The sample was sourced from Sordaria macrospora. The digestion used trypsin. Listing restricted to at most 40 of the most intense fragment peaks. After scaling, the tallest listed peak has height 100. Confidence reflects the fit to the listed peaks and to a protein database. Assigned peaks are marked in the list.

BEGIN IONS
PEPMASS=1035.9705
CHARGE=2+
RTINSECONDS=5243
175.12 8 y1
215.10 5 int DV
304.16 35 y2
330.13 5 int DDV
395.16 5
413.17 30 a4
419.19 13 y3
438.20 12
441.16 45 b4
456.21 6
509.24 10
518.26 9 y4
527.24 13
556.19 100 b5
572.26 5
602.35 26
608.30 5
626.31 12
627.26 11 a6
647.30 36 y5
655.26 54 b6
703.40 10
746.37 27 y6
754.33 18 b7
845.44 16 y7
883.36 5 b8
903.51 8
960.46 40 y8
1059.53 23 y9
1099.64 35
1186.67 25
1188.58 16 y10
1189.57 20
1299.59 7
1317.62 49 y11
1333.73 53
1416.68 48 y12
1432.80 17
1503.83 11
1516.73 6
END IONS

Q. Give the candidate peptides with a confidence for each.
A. [Gln->pyro-Glu]-QDDVDVVEEVDVVEVDER - 0.99

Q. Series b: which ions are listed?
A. b4, b5, b6, b7 and b8.